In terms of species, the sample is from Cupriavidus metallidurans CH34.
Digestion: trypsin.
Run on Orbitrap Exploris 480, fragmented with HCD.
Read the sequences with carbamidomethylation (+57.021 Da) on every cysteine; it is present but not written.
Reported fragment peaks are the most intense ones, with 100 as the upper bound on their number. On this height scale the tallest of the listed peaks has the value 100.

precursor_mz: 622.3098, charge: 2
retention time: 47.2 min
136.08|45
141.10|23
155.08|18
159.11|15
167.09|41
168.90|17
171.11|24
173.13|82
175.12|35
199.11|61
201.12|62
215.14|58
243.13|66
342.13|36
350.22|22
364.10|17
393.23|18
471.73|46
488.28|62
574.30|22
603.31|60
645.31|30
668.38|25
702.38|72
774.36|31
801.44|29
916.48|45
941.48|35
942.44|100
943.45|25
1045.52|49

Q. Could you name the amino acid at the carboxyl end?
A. It is arginine (R).

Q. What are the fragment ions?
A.
* 171.11 = a(2)+
* 175.12 = y(1)+
* 199.11 = b(2)+
* 342.13 = PED internal
* 488.28 = y(4)+
* 603.31 = y(5)+
* 702.38 = y(6)+
* 801.44 = y(7)+
* 916.48 = y(8)+
* 1045.52 = y(9)+

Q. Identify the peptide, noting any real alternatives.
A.
* TPEDVVN[+0.9840]ELAR (0.99)

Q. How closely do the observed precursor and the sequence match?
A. We calculate m/z 622.3119, so the error is -3.3 ppm.

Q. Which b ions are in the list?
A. b2.

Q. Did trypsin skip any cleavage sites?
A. No.